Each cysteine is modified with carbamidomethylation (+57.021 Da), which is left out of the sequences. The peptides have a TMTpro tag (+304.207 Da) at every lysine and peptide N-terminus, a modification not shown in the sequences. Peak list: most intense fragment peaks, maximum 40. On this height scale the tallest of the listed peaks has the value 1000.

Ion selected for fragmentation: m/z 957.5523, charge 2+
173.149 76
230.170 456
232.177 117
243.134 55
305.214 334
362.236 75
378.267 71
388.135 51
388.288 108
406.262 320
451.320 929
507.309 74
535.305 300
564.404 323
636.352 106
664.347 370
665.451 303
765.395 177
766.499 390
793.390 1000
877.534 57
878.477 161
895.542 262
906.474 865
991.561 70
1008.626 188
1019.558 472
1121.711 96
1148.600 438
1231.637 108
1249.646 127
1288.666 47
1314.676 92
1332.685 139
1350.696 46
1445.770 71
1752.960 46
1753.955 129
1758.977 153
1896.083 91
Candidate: TEEELLETTLK (confidence 99%)
Calculated monoisotopic mass: 1913.0854 Da
Error: +2.4 ppm
Explained intensity: 85%
Taxon: Homo sapiens
Neutral mass: 1913.090 Da
Peak labels:
- 243.13: int EL
- 305.21: whole tag
- 378.27: a1
- 388.14: int EEE
- 406.26: b1
- 451.32: y1
- 507.31: a2
- 535.31: b2
- 564.40: y2
- 636.35: a3
- 664.35: b3
- 665.45: y3
- 765.40: a4
- 766.50: y4
- 793.39: b4
- 877.53: y5-H2O
- 878.48: a5
- 895.54: y5
- 906.47: b5
- 991.56: a6
- 1008.63: y6
- 1019.56: b6
- 1121.71: y7
- 1148.60: b7
- 1231.64: b8-H2O
- 1249.65: b8
- 1332.69: b9-H2O
- 1350.70: b9
- 1445.77: b10-H2O

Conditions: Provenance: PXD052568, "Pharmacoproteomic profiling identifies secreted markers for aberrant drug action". Organism of origin: Homo sapiens. The study profiled the effects of 46 drugs and 8 tool compounds with different levels of liver-injury concern on the secretome of HepaRG hepatocyte-like cells, using TMT-based proteomics. Intracellular thermal proteome profiling was used to link dysregulated mechanisms to extracellular markers. Secretome or cell samples prepared by SP3 with trypsin/LysC digestion, TMT or TMTpro labelling, and high-pH reversed-phase fractionation. Nano-LC C18 (50 cm) separation, data-dependent HCD on Q Exactive or Orbitrap Fusion Lumos. Enzymatic digestion was performed using trypsin.